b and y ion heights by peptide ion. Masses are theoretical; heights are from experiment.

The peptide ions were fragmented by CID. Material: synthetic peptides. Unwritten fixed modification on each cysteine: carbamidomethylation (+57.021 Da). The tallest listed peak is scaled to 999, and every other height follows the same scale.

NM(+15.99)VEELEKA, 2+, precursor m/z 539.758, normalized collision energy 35
218.150 190 y2
262.086 490 b2
347.193 110 y3
361.154 200 b3
409.219 10 y7++
460.277 140 y4
482.736 130 y8++
490.197 250 b4
495.234 200 b8++
589.319 180 y5
619.239 100 b5
718.362 539 y6
732.323 140 b6
817.430 999 y7
861.366 480 b7

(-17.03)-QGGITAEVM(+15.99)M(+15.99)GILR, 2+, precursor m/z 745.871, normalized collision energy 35
226.082 40 b3
288.203 430 y2
339.166 90 b4
401.287 160 y3
426.228 10 y7++
440.214 529 b5
458.309 290 y4
490.749 90 y8++
511.251 180 b6
526.267 370 y9++
576.791 769 y10++
605.344 340 y5
633.333 180 y11++
640.294 999 b7
661.844 160 y12++
690.355 110 y13++
739.362 20 b8
752.379 450 y6
851.448 759 y7
886.398 280 b9
980.490 969 y8
1033.433 240 b10
1051.527 949 y9
1090.454 150 b11
1152.575 150 y10
1203.538 599 b12
1265.659 10 y11
1316.622 440 b13

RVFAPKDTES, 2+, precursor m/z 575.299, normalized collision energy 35
235.092 20 y2
256.177 40 b2
286.171 10 b5++
336.140 30 y3
403.245 200 b3
407.732 180 b7++
447.714 10 y8++
451.167 20 y4
458.256 170 b8++
474.282 999 b4
497.248 20 y9++
522.777 430 b9++
676.315 200 y6
699.430 270 b6
747.352 40 y7
814.457 270 b7
894.420 10 y8
915.505 40 b8
993.489 20 y9

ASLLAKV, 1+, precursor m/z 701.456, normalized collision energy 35
246.181 260 y2
272.160 160 b3
317.218 250 y3
385.245 420 b4
430.302 140 y4
456.282 999 b5
543.386 120 y5
584.377 380 b6
630.419 20 y6